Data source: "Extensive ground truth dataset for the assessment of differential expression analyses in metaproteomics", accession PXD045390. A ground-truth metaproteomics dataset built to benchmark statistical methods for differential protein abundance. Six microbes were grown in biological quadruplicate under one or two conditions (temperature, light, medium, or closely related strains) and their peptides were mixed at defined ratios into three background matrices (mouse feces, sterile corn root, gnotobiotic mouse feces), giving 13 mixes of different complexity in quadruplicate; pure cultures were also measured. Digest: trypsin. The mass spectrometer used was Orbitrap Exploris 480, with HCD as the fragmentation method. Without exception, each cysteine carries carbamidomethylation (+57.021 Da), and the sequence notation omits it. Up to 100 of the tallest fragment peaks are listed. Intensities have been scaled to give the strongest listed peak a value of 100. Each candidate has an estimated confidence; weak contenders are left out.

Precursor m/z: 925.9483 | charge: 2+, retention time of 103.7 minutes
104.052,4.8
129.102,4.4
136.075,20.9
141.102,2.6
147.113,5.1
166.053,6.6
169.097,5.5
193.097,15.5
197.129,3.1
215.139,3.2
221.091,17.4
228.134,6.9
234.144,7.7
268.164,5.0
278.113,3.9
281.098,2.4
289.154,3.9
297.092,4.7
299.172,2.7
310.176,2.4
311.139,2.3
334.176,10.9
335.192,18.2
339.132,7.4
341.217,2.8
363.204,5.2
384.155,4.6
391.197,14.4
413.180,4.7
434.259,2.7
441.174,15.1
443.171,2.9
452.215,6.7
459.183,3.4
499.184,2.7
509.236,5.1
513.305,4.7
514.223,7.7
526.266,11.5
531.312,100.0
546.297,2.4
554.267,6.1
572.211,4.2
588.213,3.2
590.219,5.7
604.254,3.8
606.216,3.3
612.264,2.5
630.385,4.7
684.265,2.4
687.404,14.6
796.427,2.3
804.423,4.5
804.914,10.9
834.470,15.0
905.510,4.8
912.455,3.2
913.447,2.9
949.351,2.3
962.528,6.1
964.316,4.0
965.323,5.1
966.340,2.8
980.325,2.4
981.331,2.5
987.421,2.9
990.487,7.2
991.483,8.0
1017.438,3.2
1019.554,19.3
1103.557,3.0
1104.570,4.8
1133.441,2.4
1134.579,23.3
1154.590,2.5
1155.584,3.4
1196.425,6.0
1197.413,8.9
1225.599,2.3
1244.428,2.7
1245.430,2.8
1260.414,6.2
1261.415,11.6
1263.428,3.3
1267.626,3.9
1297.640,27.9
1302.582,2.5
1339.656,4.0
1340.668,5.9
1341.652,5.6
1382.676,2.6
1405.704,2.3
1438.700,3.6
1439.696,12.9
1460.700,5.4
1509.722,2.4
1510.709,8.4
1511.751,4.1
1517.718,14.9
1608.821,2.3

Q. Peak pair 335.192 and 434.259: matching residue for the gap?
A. Gap 99.067: valine (V), residue mass 99.068.

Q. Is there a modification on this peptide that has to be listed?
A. The answer is no.

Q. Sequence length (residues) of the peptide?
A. 18 residues in total.

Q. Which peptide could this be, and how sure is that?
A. GYIGYYDGGAFGVPVTSK (prob. 99%)

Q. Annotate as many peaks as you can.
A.
m/z 129.10: y1-H2O
m/z 136.08: imm. Y
m/z 147.11: y1
m/z 193.10: a2
m/z 197.13: VP internal
m/z 221.09: b2
m/z 234.14: y2
m/z 334.18: b3
m/z 335.19: y3
m/z 363.20: a4
m/z 384.16: GYY internal
m/z 391.20: b4
m/z 434.26: y4
m/z 499.18: GYYD internal
m/z 513.31: y5-H2O
m/z 526.27: a5
m/z 531.31: y5
m/z 554.27: b5
m/z 630.39: y6
m/z 687.40: y7
m/z 834.47: y8
m/z 905.51: y9
m/z 962.53: y10
m/z 1017.44: b10
m/z 1019.55: y11
m/z 1134.58: y12
m/z 1297.64: y13
m/z 1302.58: b13-H2O
m/z 1460.70: y14
m/z 1517.72: y15
Probable co-eluting peptide: AGVLAGDYISEIDGQSVR/2 at m/z 925.47, with b3 228.13, b4 341.22, y5 546.30, y9 990.49, y14 1509.72